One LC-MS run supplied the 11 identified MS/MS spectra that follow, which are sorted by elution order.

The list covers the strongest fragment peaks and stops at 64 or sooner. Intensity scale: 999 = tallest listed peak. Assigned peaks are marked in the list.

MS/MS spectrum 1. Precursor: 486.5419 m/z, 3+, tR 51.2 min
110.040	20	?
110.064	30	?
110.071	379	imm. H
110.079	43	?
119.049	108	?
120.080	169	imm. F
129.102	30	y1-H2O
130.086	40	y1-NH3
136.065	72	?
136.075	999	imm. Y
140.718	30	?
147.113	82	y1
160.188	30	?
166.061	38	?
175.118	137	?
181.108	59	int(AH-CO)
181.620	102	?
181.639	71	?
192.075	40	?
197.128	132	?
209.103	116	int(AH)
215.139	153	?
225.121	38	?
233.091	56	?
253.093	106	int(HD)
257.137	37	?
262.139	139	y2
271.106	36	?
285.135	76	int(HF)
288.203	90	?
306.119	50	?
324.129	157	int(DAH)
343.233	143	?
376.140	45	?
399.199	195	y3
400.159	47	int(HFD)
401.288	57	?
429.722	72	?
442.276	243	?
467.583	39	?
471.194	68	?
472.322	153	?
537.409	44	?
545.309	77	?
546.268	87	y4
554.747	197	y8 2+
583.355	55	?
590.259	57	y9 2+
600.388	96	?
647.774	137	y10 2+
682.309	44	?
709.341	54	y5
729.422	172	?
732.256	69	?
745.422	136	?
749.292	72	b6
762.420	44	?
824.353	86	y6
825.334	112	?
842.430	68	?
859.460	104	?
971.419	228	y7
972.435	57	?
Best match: YDAHFDYFHDK (99%)
Neutral mass: 1456.604 Da
Residues whose order the peaks leave open: none

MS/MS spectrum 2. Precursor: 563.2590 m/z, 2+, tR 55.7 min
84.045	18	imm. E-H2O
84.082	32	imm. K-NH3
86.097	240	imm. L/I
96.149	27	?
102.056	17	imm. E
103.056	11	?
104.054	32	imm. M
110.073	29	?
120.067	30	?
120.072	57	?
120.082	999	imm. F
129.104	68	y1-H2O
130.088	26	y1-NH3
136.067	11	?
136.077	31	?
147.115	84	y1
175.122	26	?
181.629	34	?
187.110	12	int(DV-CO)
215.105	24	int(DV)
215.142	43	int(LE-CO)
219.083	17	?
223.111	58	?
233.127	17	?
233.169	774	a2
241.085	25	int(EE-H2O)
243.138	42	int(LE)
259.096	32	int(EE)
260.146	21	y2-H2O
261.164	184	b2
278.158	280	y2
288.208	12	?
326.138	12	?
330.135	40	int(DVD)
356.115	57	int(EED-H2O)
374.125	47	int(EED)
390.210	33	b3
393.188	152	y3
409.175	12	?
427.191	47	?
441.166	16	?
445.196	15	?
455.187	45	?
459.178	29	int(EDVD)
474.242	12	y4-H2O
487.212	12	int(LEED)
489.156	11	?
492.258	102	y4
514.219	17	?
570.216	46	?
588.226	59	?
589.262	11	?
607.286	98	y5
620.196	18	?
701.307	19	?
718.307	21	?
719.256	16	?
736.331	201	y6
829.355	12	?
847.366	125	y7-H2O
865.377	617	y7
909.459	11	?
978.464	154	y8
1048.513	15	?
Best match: FLEEDVDMK (99%)
From protein: Cytochrome P450 98A3 (CYP98A3, O22203)
Neutral mass: 1124.503 Da
Residues whose order the peaks leave open: none

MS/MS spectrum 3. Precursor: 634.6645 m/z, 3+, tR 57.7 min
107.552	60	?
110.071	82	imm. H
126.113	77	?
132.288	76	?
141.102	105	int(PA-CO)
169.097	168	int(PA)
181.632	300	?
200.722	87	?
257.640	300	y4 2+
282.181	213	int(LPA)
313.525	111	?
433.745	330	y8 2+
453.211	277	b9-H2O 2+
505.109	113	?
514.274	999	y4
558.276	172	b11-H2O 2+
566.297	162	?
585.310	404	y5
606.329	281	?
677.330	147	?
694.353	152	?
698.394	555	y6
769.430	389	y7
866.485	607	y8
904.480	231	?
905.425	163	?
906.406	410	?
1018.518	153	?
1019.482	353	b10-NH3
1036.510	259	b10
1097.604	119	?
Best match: QAAVVHSDDLPALAPQNR (90%)
Neutral mass: 1900.972 Da
Residues whose order the peaks leave open: Q1-L10, P15-R18

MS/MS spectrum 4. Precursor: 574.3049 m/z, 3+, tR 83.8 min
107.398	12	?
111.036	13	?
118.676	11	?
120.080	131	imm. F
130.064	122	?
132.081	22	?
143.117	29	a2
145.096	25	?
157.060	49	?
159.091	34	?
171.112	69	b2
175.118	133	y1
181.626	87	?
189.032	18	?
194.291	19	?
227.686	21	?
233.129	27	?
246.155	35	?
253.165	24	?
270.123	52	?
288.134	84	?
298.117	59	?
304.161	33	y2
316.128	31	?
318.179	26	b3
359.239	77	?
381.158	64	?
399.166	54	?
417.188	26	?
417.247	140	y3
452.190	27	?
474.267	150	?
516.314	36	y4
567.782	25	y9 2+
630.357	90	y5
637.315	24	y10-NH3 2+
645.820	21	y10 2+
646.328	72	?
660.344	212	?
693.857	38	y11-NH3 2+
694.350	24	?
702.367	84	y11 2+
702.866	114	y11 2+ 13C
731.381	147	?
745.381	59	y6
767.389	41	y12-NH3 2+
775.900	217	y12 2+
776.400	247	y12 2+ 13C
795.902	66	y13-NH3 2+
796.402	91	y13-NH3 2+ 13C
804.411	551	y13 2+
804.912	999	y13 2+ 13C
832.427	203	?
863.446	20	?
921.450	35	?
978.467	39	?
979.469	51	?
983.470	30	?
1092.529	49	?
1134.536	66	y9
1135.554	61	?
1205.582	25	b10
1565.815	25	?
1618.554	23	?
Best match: LGFLRPYEDNVLER (99%)
Neutral mass: 1719.893 Da
Residues whose order the peaks leave open: P6-E8
Probable co-eluting peptide: EWTAWDIAR (2+, m/z 574.28): y2 246.155, b2 316.128, y3 359.239, y4 474.267, y5 660.344, y6 731.381, y7 832.427

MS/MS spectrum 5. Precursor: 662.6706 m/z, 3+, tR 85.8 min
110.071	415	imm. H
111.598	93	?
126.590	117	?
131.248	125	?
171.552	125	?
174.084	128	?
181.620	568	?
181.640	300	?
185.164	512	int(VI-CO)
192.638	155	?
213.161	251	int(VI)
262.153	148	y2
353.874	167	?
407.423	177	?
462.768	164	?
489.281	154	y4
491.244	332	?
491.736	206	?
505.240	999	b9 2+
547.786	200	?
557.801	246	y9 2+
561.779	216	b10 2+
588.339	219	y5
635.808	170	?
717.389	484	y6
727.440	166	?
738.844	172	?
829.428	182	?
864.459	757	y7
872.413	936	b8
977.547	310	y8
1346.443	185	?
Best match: AVDRETAEHLFEVINSR (90%)
From protein: Glycerol-3-phosphate dehydrogenase [NAD(+)] GPDHC1, cytosolic (GPDHC1, O22216)
Neutral mass: 1984.990 Da
Residues whose order the peaks leave open: A1-E8, I14-N15, S16-R17

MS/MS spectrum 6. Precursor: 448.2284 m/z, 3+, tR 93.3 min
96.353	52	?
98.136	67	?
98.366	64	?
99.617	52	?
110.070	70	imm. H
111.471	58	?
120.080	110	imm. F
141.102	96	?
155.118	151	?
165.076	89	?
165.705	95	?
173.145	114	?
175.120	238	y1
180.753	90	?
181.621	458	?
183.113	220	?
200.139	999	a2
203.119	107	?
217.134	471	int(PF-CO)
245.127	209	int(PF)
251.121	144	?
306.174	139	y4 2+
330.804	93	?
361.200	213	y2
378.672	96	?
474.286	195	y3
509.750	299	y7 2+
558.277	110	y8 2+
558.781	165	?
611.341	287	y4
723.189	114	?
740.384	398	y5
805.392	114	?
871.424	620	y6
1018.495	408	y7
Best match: NLPFMEHLWR (99%)
Neutral mass: 1341.663 Da
Residues whose order the peaks leave open: N1-L2

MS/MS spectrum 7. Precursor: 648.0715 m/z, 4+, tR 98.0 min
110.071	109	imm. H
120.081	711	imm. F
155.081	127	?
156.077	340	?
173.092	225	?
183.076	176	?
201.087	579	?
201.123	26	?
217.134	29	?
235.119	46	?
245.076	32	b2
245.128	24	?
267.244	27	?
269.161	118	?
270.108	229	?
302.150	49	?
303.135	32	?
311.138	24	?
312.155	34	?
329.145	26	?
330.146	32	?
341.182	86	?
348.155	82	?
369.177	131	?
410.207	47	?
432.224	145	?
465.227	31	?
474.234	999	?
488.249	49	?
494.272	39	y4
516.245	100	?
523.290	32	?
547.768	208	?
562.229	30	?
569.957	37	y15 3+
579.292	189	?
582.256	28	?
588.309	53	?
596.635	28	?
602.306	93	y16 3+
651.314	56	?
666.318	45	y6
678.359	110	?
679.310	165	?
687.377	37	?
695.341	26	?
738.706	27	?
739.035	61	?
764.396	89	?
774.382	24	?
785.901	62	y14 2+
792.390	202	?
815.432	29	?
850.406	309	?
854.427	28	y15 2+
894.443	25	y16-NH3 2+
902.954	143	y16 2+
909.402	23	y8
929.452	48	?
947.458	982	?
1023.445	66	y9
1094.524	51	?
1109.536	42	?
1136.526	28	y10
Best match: EDIQEAVPHLLAHINNEGDTAFR (90%)
Neutral mass: 2588.257 Da
Residues whose order the peaks leave open: E1-D2, I3-V7, L10-H13, N16-E17, G18-D19, T20-R23

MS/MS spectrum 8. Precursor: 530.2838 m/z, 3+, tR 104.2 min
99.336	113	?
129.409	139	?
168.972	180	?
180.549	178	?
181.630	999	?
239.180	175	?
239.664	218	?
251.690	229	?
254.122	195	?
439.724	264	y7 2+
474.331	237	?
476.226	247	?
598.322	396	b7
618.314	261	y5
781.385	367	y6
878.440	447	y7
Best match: IGGIAADLPYGWIDK (90%)
From protein: NAD(P)H-quinone oxidoreductase subunit H, chloroplastic (ndhH, P56753)
Neutral mass: 1587.830 Da
Residues whose order the peaks leave open: I1-D7, G11-K15

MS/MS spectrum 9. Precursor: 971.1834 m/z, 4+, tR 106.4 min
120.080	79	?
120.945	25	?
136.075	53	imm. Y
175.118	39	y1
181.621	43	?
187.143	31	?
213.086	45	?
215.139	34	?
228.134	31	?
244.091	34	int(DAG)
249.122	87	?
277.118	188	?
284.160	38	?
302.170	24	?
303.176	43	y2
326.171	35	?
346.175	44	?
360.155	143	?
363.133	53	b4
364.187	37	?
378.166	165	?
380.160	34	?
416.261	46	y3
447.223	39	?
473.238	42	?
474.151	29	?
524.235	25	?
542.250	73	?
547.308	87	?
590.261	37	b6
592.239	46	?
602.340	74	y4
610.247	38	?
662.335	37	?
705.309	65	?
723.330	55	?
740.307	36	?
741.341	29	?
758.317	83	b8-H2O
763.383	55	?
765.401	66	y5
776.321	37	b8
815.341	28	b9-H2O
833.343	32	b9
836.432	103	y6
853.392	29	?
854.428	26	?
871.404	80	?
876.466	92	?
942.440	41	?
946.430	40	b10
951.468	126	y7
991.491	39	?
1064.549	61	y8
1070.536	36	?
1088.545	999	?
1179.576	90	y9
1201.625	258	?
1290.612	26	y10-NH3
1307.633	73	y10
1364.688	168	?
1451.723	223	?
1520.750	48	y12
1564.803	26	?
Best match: TGGM[Oxidation]QVDAGINDEDAGDANEGTNLNVQDIDAYWLQR (90%)
Neutral mass: 3880.704 Da
Residues whose order the peaks leave open: T1-M4, Q5-V6, D7-A8, N11-L24, N25-V26
Probable co-eluting peptide: FETLSYLPDLTDSELAK (2+, m/z 971.49): b2 277.118, b3 378.166, y5 547.308, y6 662.335, b6 741.341, y7 763.383, b7 854.428, y8 876.466, y9 991.491, y10 1088.545, y11 1201.625, y12 1364.688, y13 1451.723, y14 1564.803

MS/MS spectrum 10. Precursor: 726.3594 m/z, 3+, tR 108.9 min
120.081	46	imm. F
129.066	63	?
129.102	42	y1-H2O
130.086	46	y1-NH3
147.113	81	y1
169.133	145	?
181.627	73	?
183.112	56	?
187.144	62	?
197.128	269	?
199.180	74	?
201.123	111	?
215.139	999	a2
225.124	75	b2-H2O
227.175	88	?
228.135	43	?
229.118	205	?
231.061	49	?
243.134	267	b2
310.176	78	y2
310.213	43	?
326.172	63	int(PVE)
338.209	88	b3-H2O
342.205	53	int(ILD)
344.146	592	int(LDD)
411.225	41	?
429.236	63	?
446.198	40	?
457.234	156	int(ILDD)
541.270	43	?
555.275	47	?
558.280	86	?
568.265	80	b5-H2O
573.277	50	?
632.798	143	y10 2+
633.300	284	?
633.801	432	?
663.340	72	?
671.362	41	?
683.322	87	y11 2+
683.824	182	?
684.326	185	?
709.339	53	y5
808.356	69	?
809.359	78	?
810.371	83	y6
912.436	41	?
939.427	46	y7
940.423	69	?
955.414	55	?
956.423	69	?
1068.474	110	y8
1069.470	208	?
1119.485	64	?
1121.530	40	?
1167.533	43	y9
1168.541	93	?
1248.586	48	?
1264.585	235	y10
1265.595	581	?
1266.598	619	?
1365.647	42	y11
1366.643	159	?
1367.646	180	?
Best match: EILDDLLTPVEETHDFYK (99%)
Neutral mass: 2176.056 Da
Residues whose order the peaks leave open: E1-I2, L3-L7, H14-F16

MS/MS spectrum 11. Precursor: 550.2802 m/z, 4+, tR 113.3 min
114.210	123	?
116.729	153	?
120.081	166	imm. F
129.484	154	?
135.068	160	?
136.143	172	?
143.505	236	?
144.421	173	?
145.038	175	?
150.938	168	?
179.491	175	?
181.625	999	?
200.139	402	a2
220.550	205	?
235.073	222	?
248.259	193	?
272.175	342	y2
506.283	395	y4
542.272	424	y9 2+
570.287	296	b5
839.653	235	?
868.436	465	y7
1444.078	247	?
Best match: NLDQVVSM[Oxidation]VLSQFQSPHPR (90%)
Neutral mass: 2197.092 Da
Residues whose order the peaks leave open: N1-V5, V6-L10, S11-Q12, F13-S15, P16-H17, P18-R19

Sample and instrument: Taxon: Arabidopsis thaliana. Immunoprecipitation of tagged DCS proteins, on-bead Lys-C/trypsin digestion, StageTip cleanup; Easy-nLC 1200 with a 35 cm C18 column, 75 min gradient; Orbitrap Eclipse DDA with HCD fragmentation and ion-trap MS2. Experimental condition: genotype: DCS3 overexpression (HA tag); treatment: immunoprecipitation bait DCS3 (HA tag). Digestion enzyme: trypsin. MS/MS fragmentation: HCD.